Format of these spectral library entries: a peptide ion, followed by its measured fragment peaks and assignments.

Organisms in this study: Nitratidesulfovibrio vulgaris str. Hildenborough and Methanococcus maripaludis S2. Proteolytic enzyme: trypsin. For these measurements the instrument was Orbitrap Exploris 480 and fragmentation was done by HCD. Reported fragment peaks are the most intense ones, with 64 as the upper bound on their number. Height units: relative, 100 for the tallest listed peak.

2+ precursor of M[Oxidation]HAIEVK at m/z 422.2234
101.071 [6]
102.056 [9] = imm E
110.072 [9] = imm H
129.102 [100] = y1-H2O
129.114 [5]
130.086 [31] = y1-NH3
136.076 [51]
147.113 [51] = y1
157.134 [19]
175.119 [14]
185.129 [8]
197.166 [5]
201.124 [5]
204.077 [9]
221.104 [20] = b2-CH4SO
240.135 [7]
244.166 [10]
246.182 [38] = y2
257.107 [5] = a2
272.173 [5]
285.101 [26] = b2
314.171 [6] = internal AIE
329.192 [26]
330.665 [11]
348.704 [17] = y6++
353.699 [8]
356.140 [20] = b3
357.214 [8] = y3-H2O
362.150 [100]
362.208 [5]
365.221 [9]
367.697 [9]
372.708 [6]
375.222 [7] = y3
376.212 [7]
381.712 [33]
390.225 [28] = prec-CH4SO++
405.245 [10]
416.212 [6]
426.219 [5]
441.227 [6] = a4
451.229 [6] = internal HAIE
457.253 [5]
469.223 [16] = b4
488.311 [12] = y4
497.259 [19]
513.357 [5]
517.242 [8]
520.246 [10]
534.266 [16] = b5-CH4SO
546.323 [8]
558.321 [7]
559.346 [42] = y5
560.361 [6]
598.266 [30] = b5
600.333 [10]
601.336 [14]
660.322 [37]
661.309 [6]
676.364 [5]
696.405 [11] = y6
716.367 [5]
728.447 [5]
729.435 [8]
Assignment confidence: confident

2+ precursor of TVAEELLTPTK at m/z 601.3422
101.071 [6]
102.055 [13] = imm E
110.072 [5]
120.081 [7]
129.103 [45] = y1-H2O
147.114 [5] = y1
157.134 [4]
173.092 [5]
173.129 [100] = a2
175.120 [9]
185.165 [4]
187.072 [4]
192.078 [4]
201.089 [10]
201.124 [33] = b2
209.104 [14]
215.140 [6]
233.166 [8]
243.135 [5]
245.079 [5]
272.162 [7] = b3
276.172 [5]
280.141 [5]
288.204 [6]
330.129 [7] = internal AEE
345.214 [35] = y3
370.709 [5]
407.232 [4]
443.215 [5] = internal AEEL
446.263 [21] = y4
471.277 [12]
488.287 [6]
512.298 [24]
537.243 [18]
559.350 [6] = y5
576.298 [5]
622.330 [3]
625.324 [5] = b6-H2O
627.323 [42]
650.328 [14]
657.343 [4]
672.432 [10] = y6
675.365 [4]
721.366 [10]
740.408 [47]
747.374 [4]
801.476 [17] = y7
813.450 [58]
834.408 [4]
836.393 [17]
839.478 [14]
854.461 [4]
861.429 [9]
930.524 [15] = y8
941.551 [6]
960.495 [3]
965.436 [23]
968.516 [6]
983.543 [6] = y9-H2O
1001.556 [72] = y9
1018.495 [4]
1064.506 [6]
1083.545 [9]
1154.583 [7]
Assignment confidence: confident

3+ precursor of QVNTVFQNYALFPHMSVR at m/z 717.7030
101.071 [9] = a1
102.055 [5]
110.072 [12] = imm H
120.081 [32] = imm F
129.103 [14]
136.076 [32] = imm Y
165.103 [5]
171.150 [15]
175.120 [8] = y1
183.114 [18]
198.088 [5] = internal NT-H2O
199.146 [4]
200.140 [32] = a2
211.108 [5] = b2-NH3
216.099 [6] = internal NT
228.135 [11] = b2
276.135 [13] = internal FQ
278.115 [5] = internal NY
297.157 [6]
315.166 [13] = y5++
324.167 [4] = b3-H2O
325.151 [7] = b3-NH3
349.153 [5] = internal NYA
361.221 [7] = y3
363.691 [17] = y6++
386.217 [4]
390.179 [8] = internal FQN
408.189 [23]
425.215 [6] = b4-H2O
426.200 [15] = b4-NH3
437.226 [5] = y7++
460.181 [6]
479.261 [5]
480.256 [5]
492.263 [9] = y4
507.258 [9]
524.286 [8] = b5-H2O
525.264 [6] = b5-NH3
538.763 [5]
558.291 [7]
629.320 [9] = y5
671.353 [6] = b6-H2O
678.360 [5]
708.883 [9]
709.364 [6]
722.871 [4] = y12-H2O++
723.361 [6] = y12-NH3++
726.375 [100] = y6
737.361 [5]
788.457 [5]
799.411 [6] = b7-H2O
804.425 [7]
805.406 [12] = y13++
873.445 [47] = y7
903.496 [6]
913.456 [8] = b8-H2O
931.472 [5] = b8
962.498 [5]
986.528 [33] = y8
1057.566 [34] = y9
1147.556 [7] = b10-H2O
1220.624 [11] = y10
1260.645 [4] = b11-H2O
1334.670 [15] = y11
Assignment confidence: confident

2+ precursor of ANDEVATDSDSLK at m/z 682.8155
102.055 [2] = imm E
129.102 [6] = y1-H2O
130.087 [2] = y1-NH3
141.066 [5]
147.113 [4] = y1
158.093 [2] = a2
169.061 [6] = b2-NH3
186.088 [17] = b2
217.082 [2] = internal TD
230.077 [6] = internal ND
240.135 [2]
245.078 [13] = internal DE
260.198 [2] = y2
284.088 [7] = b3-NH3
284.173 [2]
301.115 [22] = b3
344.146 [8] = internal DEV
347.230 [7] = y3
359.120 [8] = internal NDE
367.126 [5]
369.107 [2]
385.135 [9]
387.117 [3]
395.119 [8]
402.162 [6] = a4
412.145 [4] = b4-H2O
413.130 [13] = b4-NH3
415.183 [2] = internal DEVA
430.158 [18] = b4
441.164 [2]
448.183 [2]
458.187 [3] = internal NDEV
462.257 [3] = y4
466.194 [3]
476.194 [2]
483.247 [2]
484.211 [4]
494.194 [3]
501.236 [4]
511.216 [2] = b5-H2O
512.198 [3] = b5-NH3
529.226 [5] = b5
549.291 [12] = y5
551.293 [2]
570.256 [4]
577.211 [2]
583.238 [2] = b6-NH3
609.785 [3]
610.296 [2]
618.344 [2]
622.295 [2]
664.314 [14] = y6
672.282 [3]
673.843 [4]
690.302 [2]
747.357 [2] = y7-H2O
765.365 [35] = y7
818.389 [7] = y8-H2O
836.402 [100] = y8
917.458 [3] = y9-H2O
935.471 [46] = y9
1046.495 [4] = y10-H2O
1064.513 [15] = y10
1179.542 [23] = y11
Assignment confidence: confident